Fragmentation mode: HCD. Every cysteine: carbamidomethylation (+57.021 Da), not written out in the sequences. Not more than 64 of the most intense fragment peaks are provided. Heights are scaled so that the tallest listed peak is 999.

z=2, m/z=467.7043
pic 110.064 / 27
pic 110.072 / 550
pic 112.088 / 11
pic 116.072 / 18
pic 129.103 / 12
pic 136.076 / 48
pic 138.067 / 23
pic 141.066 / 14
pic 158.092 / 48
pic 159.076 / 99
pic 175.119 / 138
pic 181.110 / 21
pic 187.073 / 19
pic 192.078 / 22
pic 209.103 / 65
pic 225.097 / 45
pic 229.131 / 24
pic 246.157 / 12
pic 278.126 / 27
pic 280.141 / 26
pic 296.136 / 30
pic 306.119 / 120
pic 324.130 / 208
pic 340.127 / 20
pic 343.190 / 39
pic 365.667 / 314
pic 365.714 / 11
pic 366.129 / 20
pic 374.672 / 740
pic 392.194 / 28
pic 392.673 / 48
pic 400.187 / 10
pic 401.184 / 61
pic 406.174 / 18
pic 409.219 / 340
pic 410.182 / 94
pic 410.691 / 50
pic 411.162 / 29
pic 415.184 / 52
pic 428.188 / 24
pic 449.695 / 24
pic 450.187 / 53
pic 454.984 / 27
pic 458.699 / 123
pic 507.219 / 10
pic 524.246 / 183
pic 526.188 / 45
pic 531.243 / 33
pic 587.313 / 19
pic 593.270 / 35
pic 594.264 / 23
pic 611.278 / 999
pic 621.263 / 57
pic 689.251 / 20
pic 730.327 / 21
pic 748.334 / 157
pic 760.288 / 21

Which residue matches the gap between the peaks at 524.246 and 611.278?
Peak-to-peak difference 87.032; matches serine (S), residue mass 87.032.

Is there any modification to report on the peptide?
No modifications to list.

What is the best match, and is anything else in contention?
DAHSDYAR
Chance of being right: 99%

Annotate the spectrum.
| m/z | ion |
|---|---|
| 110.072 | imm(H) |
| 112.088 | imm(R-NH3) |
| 136.076 | imm(Y) |
| 158.092 | y1-NH3 |
| 159.076 | a2 |
| 175.119 | y1 |
| 181.110 | internal AH-CO |
| 187.073 | b2 |
| 209.103 | internal AH |
| 225.097 | internal HS |
| 229.131 | y2-NH3 |
| 246.157 | y2 |
| 296.136 | a3 |
| 306.119 | b3-H2O |
| 324.130 | b3 |
| 340.127 | internal HSD |
| 365.667 | y6-H2O 2+ |
| 366.129 | internal SDY |
| 374.672 | y6 2+ |
| 392.194 | y3-NH3 |
| 401.184 | y7-H2O 2+ |
| 409.219 | y3 |
| 411.162 | b4 |
| 458.699 | parent-H2O 2+ |
| 507.219 | y4-NH3 |
| 524.246 | y4 |
| 526.188 | b5 |
| 593.270 | y5-H2O |
| 611.278 | y5 |
| 689.251 | b6 |
| 730.327 | y6-H2O |
| 748.334 | y6 |
| 760.288 | b7 |

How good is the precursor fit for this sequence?
The calculated m/z is 467.7043, so the error is 0.0 ppm.